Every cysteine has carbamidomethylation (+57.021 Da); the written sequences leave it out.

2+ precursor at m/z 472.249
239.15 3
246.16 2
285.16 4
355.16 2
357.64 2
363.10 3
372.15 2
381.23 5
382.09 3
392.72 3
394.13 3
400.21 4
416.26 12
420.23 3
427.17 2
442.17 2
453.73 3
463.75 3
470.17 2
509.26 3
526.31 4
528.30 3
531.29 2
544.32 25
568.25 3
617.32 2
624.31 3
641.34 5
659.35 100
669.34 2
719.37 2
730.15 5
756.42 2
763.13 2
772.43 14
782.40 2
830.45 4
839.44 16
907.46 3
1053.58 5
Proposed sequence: NGIDQGIAR
Probability: 99%
Close rivals: none in contention
Calculated mass: 942.4883 Da; Backbone bonds with an ion: 5 of 8; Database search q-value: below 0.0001; Protein match: Isocitrate lyase (SAMN05444388_101170, A0A1M5FYE6); Protein's organism: Flavobacterium johnsoniae; Observed mass: 942.483 Da
Explained peaks:
mz,ion
659.35,y6
544.32,y5
772.43,y7
416.26,y4
641.34,y6-H2O
285.16,b3
246.16,y2

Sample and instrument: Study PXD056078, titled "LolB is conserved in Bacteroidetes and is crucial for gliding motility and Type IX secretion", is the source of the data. The biological material was derived from Flavobacterium johnsoniae. Protease: trypsin. Instrument used: timsTOF Pro.